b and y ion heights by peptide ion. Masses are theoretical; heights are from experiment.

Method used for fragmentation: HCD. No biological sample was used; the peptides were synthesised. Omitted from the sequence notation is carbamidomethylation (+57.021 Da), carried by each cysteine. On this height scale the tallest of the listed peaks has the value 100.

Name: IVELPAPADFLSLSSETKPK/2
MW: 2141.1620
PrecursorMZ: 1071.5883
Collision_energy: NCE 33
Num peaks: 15
147.113 8 y1
213.160 73 b2
244.166 16 y2
342.202 100 b3
455.286 7 b4
760.404 29 y14++
776.415 10 y7
795.922 7 y15++
844.449 23 y16++
976.531 20 y9
1236.683 13 y11
1519.800 42 y14
1590.837 11 y15
1669.868 9 b16
1687.890 58 y16

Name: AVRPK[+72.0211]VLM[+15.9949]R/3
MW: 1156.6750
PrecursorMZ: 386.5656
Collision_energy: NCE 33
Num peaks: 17
164.111 5 b3++
171.113 18 b2
175.119 100 y1
218.123 4 y3++
312.695 6 b5++
322.154 24 y2
327.214 39 b3
416.241 6 y6++
424.267 5 b4
435.238 42 y3
494.292 30 y7++
534.307 12 y4
543.826 14 y8++
624.383 28 b5
723.451 9 b6
734.423 5 y5
831.476 8 y6

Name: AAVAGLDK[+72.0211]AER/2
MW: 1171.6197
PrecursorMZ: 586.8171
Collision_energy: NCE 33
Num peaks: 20
143.081 16 b2
175.119 14 y1
242.150 39 b3
304.162 4 y2
313.187 7 b4
345.674 1 y5++
370.208 2 b5
375.199 7 y3
402.217 3 y6++
430.727 2 y7++
466.246 4 y8++
483.293 1 b6
515.780 1 y9++
575.315 21 y4
690.342 33 y5
803.426 16 y6
860.447 100 y7
931.484 100 y8
1030.553 14 y9
1101.590 1 y10

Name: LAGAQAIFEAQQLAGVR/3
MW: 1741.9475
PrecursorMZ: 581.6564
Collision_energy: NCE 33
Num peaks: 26
175.119 36 y1
185.128 20 b2
242.150 17 b3
274.187 6 y2
313.187 25 b4
331.209 47 y3
386.227 3 y7++
402.246 100 y4
421.746 1 y8++
441.246 22 b5
512.283 47 b6
515.330 89 y5
625.367 38 b7
643.389 94 y6
751.410 1 y14++
771.447 42 y7
772.435 26 b8
842.484 43 y8
901.478 16 b9
971.527 25 y9
972.515 17 b10
1100.573 5 b11
1118.595 28 y10
1228.632 3 b12
1231.679 3 y11
1302.716 3 y12

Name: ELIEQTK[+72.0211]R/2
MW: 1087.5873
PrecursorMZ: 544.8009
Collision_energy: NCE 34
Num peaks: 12
175.119 23 y1
243.134 43 b2
302.674 1 y4++
356.218 2 b3
367.196 1 y5++
375.235 8 y2
423.738 2 y6++
476.283 27 y3
604.341 51 y4
733.384 100 y5
846.468 59 y6
959.552 2 y7

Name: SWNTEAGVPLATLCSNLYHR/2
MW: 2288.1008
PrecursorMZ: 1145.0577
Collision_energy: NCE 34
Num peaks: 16
175.119 23 y1
274.119 16 b2
312.178 8 y2
388.162 7 b3
475.241 6 y3
489.209 5 b4
588.325 4 y4
789.400 5 y6
949.431 8 y7
1062.515 9 y8
1101.542 4 y19++
1163.563 8 y9
1234.600 15 y10
1444.737 100 y12
1600.826 11 y14
1671.864 11 y15

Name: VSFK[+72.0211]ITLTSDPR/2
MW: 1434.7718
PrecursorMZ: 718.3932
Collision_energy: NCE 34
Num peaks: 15
175.119 9 y1
187.108 3 b2
272.172 100 y2
474.231 1 y4
534.292 6 b4
551.809 1 y9++
575.278 5 y5
631.337 2 b11++
647.376 1 b5
688.362 7 y6
789.410 31 y7
902.494 23 y8
1102.610 8 y9
1249.679 3 y10
1336.711 2 y11

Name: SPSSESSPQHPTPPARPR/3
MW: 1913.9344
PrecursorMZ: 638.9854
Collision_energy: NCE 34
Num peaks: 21
175.119 5 y1
185.092 33 b2
272.124 8 b3
272.172 4 y2
347.211 14 y6++
359.156 3 b4
446.262 20 y8++
488.199 5 b5
514.791 5 y9++
596.363 4 y5
627.347 33 y11++
670.863 13 y12++
693.415 19 y6
714.379 51 y13++
778.900 29 y14++
794.463 4 y7
822.416 56 y15++
865.932 100 y16++
870.919 3 b17++
891.516 20 y8
1024.433 3 b10

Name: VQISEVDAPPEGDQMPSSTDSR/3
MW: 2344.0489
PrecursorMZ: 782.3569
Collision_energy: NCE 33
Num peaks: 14
175.119 23 y1
228.134 41 b2
262.151 40 y2
341.218 7 b3
375.175 22 y7++
557.293 6 b5
652.290 10 y6
703.796 9 y13++
749.342 100 y7
752.323 56 y14++
842.425 11 b8
880.383 18 y8
1180.490 19 y11
1406.585 11 y13

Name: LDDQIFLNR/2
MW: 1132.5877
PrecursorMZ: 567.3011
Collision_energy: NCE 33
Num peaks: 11
175.119 100 y1
229.118 21 b2
289.162 8 y2
344.145 6 b3
402.246 13 y3
472.204 10 b4
549.314 82 y4
662.398 26 y5
790.457 19 y6
905.484 32 y7
1020.511 22 y8

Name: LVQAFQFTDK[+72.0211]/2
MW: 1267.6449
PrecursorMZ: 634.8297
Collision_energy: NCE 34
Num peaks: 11
213.160 49 b2
334.161 53 y2
341.218 36 b3
412.255 10 b4
435.209 55 y3
582.277 66 y4
710.336 28 y5
857.404 56 y6
928.441 100 y7
1056.500 74 y8
1155.568 10 y9

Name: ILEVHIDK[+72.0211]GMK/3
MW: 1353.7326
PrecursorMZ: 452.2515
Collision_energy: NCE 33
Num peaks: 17
147.113 30 y1
227.175 8 b2
278.153 9 y2
335.175 19 y3
353.218 1 b6++
356.218 1 b3
450.734 100 y7++
500.268 25 y8++
535.291 47 y4
564.790 9 y9++
592.345 7 b5
621.332 24 y10++
650.318 55 y5
763.402 76 y6
900.461 54 y7
999.529 14 y8
1128.572 4 y9

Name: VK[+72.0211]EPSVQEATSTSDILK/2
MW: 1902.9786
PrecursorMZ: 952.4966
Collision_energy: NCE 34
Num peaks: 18
147.113 16 y1
260.197 13 y2
300.192 100 b2
373.281 8 y3
429.234 59 b3
488.308 7 y4
575.340 9 y5
676.388 7 y6
738.383 19 y14++
763.420 20 y7
864.467 28 y8
935.504 38 y9
1064.547 37 y10
1192.606 36 y11
1291.674 13 y12
1378.706 14 y13
1475.759 94 y14
1604.801 19 y15

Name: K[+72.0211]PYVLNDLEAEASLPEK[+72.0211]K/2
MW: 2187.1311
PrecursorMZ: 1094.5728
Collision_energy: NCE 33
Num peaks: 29
147.113 5 y1
298.176 14 b2
347.229 37 y2
461.239 58 b3
476.271 4 y3
560.308 24 b4
572.798 2 b9++
573.324 100 y4
608.316 2 b10++
673.392 9 b5
686.408 11 y5
773.440 9 y6
787.435 4 b6
844.477 10 y7
902.462 8 b7
973.520 5 y8
1015.546 4 b8
1044.557 11 y9
1144.589 8 b9
1173.600 9 y10
1215.626 4 b10
1286.684 5 y11
1344.668 3 b11
1401.711 4 y12
1415.705 2 b12
1515.754 13 y13
1628.838 11 y14
1727.906 3 y15
1890.969 2 y16